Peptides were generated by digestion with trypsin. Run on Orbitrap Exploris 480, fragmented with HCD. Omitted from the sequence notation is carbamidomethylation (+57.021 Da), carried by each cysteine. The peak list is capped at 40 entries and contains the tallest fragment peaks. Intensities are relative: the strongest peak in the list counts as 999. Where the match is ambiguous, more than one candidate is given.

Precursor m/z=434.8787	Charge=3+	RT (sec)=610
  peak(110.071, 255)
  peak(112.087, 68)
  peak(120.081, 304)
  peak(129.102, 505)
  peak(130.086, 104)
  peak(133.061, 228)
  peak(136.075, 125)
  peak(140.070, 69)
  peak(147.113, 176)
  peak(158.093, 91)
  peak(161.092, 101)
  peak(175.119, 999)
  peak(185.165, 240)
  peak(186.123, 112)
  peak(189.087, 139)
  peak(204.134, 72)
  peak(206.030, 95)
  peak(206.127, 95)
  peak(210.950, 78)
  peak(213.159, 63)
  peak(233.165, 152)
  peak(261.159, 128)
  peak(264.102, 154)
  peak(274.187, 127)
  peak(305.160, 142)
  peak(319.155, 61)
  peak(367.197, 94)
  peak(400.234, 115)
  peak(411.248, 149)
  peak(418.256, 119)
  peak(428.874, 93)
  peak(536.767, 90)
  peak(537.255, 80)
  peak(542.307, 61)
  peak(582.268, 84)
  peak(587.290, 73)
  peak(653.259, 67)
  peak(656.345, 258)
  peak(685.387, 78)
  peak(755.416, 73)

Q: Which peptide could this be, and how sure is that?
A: ETFRDQDHVR
Match confidence: confident

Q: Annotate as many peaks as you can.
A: 175.119 -> y1; 274.187 -> y2; 411.248 -> y3; 206.127 -> y3^2; 536.767 -> y8^2; 587.290 -> y9^2; 158.093 -> y1-NH3; 319.155 -> y5-NH3^2; 428.874 -> precursor-H2O^3; 110.071 -> imm. H; 112.087 -> imm. R-NH3; 120.081 -> imm. F

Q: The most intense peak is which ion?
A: m/z 175.119 is assigned as y1, that is, the last residue (R), charge 1+.

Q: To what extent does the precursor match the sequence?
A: Calc. m/z 434.8777, error +2.3 ppm.

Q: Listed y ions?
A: y1, y2, y3, y8 and y9.